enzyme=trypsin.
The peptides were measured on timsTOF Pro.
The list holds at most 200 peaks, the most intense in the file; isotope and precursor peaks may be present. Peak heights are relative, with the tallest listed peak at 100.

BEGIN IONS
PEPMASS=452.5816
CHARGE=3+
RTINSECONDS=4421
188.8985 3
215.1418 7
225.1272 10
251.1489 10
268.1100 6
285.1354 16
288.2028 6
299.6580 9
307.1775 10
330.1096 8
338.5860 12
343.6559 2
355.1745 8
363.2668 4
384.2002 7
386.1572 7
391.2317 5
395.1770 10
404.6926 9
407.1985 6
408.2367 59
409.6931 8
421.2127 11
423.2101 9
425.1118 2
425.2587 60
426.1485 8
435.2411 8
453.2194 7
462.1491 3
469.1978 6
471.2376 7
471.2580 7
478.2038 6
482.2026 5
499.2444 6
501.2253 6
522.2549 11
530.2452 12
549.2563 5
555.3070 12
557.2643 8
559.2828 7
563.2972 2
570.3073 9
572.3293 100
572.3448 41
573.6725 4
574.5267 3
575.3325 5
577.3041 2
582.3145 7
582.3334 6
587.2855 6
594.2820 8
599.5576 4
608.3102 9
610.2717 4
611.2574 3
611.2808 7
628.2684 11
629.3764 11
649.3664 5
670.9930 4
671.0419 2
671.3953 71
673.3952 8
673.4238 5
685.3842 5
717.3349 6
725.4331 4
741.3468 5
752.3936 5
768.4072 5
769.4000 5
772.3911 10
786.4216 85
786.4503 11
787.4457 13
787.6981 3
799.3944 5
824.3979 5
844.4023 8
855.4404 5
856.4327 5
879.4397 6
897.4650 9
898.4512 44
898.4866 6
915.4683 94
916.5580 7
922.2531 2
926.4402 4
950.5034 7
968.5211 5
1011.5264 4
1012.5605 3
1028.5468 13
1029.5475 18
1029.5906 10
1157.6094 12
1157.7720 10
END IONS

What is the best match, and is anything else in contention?
VVELEDVFHLR
Match confidence: very strong, 99%

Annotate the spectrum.
251.1489 (int(HL)); 285.1354 (int(FH)); 288.2028 (y2+); 384.2002 (int(VFH)); 408.2367 (y3-NH3+); 425.2587 (y3+); 555.3070 (y4-NH3+); 570.3073 (b5+); 572.3293 (y4+); 582.3145 (b10-H2O++); 671.3953 (y5+); 768.4072 (y6-H2O+); 769.4000 (y6-NH3+); 786.4216 (y6+); 897.4650 (y7-H2O+); 898.4512 (y7-NH3+); 915.4683 (y7+); 1011.5264 (y8-NH3+); 1028.5468 (y8+); 1157.6094 (y9+)

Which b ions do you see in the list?
b5.

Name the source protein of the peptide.
ZP domain-containing protein (GSONMT00023065001, A0A060Z557, Oncorhynchus mykiss), residues 234 to 244 (not unique: other genes encoding it, 3).